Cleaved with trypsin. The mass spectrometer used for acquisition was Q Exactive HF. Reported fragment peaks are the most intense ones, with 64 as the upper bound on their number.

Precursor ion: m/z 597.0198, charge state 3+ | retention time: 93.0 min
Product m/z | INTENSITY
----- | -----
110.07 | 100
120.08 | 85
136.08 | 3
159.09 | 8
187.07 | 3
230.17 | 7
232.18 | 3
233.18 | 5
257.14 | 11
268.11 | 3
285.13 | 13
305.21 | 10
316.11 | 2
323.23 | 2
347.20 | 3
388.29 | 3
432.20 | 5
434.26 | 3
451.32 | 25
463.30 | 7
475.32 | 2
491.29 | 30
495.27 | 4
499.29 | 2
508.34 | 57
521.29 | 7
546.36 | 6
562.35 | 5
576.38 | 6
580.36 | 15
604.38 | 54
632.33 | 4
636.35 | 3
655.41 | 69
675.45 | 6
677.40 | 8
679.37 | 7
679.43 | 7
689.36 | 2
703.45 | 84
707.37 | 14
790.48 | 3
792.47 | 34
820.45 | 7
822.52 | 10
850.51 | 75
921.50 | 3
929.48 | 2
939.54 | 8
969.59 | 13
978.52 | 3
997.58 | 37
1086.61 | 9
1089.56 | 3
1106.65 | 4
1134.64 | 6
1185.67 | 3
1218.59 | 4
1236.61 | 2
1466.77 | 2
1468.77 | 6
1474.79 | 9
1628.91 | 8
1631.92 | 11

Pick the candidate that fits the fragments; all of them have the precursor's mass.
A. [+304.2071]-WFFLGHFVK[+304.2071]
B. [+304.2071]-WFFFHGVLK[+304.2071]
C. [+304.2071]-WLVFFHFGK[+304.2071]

[+304.2071]-WLVFFHFGK[+304.2071], choice C. The counts of b and y ions that match are 2 for A, 2 for B and 13 for C.

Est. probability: 0.99
Fragment ions: H immonium at 110.07 | F immonium at 120.08 | W immonium at 159.09 | internal FH-CO at 257.14 | internal FH at 285.13 | tag ion at 305.21 | internal FFH at 432.20 | y1 at 451.32 | a1 at 463.30 | b1 at 491.29 | y2 at 508.34 | a2 at 576.38 | b2 at 604.38 | y3 at 655.41 | a3 at 675.45 | b3 at 703.45 | y4 at 792.47 | a4 at 822.52 | b4 at 850.51 | y5 at 939.54 | a5 at 969.59 | b5 at 997.58 | y6 at 1086.61 | a6 at 1106.65 | b6 at 1134.64 | y7 at 1185.67